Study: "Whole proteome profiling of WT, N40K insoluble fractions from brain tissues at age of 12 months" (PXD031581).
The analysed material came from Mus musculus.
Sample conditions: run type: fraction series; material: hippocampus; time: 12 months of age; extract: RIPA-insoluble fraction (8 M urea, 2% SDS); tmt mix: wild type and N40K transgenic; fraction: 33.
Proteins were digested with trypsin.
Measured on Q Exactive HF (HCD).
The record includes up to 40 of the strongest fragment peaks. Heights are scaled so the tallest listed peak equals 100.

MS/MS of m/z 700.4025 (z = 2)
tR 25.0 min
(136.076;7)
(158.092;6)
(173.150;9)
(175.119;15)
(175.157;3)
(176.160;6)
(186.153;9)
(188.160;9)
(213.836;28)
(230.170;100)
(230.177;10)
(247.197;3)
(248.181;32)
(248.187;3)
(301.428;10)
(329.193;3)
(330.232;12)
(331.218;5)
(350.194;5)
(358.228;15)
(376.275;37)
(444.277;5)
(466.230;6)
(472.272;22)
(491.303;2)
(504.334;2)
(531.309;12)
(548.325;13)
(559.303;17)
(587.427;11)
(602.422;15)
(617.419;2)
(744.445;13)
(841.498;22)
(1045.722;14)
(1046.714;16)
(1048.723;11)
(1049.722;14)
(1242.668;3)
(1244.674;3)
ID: (tmt)-QNSPPVGDK(tmt)
Probability: 99%
Also possible: none close
Mods: a TMT 6/10/11-plex tag on the N-terminus and a TMT 6/10/11-plex tag on K9 | Share of listed intensity explained: 52% | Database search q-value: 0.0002 | Species: Mus musculus | Neutral mass: 1398.790 Da
Identified fragments: 230.170 is tag ion, 330.232 is a1, 358.228 is b1, 376.275 is y1, 444.277 is a2, 466.230 is int(PPVGD), 472.272 is b2, 491.303 is y2, 531.309 is a3, 548.325 is y3, 559.303 is b3, 744.445 is y5, 841.498 is y6